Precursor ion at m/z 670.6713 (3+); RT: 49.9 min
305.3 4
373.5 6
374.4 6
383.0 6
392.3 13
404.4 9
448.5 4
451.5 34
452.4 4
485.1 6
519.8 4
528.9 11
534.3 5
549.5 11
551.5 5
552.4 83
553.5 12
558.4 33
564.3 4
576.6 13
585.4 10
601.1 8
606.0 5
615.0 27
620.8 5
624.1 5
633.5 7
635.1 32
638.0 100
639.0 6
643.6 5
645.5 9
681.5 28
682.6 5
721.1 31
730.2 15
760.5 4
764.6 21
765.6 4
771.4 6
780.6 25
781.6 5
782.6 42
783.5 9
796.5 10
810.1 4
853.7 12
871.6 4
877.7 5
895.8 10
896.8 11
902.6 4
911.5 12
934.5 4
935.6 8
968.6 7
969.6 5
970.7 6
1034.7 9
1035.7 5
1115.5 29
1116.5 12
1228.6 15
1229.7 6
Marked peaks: 451.5 -> y1, 681.5 -> y3, 782.6 -> y4, 895.8 -> y5, 448.5 -> y5^2, 810.1 -> y11^2, 392.3 -> b1, 796.5 -> b4, 911.5 -> b5, 968.6 -> b6, 485.1 -> b6^2, 1115.5 -> b7, 558.4 -> b7^2, 1228.6 -> b8, 615.0 -> b8^2, 780.6 -> b11^2, 764.6 -> y4-H2O, 877.7 -> y5-H2O, 534.3 -> b2-H2O, 549.5 -> b7-H2O^2, 606.0 -> b8-H2O^2, 552.4 -> b2 or y2, 721.1 -> b10-H2O^2 or y10-H2O^2, 730.2 -> y10^2 or b10^2, 452.4 -> y1 isotope, 682.6 -> y3 isotope, 783.5 -> y4 isotope, 969.6 -> b6 isotope, 1116.5 -> b7 isotope, 1229.7 -> b8 isotope
Likeliest peptide: (itraq8)-SC(cam)PFDGM(ox)ITETK(itraq8)
Estimated probability: 98%
Modified residues: an iTRAQ 8-plex tag on the N-terminus, carbamidomethylation on C2, oxidation on M7 and an iTRAQ 8-plex tag on K12; Theoretical neutral mass: 2009.0059 Da; Mass error: -6.9 ppm; Bonds covered: 8 of 11; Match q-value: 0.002; Precursor neutral mass: 2008.992 Da; Peptide ends: one end was not made by the enzyme; Residues whose order the peaks leave open: C2-F4, E10-T11

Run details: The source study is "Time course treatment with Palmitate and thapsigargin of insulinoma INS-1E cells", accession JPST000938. Organism(s): Rattus rattus. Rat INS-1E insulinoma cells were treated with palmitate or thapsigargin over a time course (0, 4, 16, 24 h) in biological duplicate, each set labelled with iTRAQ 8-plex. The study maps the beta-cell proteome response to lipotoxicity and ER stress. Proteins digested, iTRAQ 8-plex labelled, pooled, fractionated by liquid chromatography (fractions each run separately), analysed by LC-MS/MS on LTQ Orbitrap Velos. Sample details: material: INS-1E insulinoma cells; strain: INS-1E. Digestion protease: trypsin. The spectra come from LTQ Orbitrap Velos, and fragmentation was by CID. The fragment scans are low resolution (about ±0.5 m/z).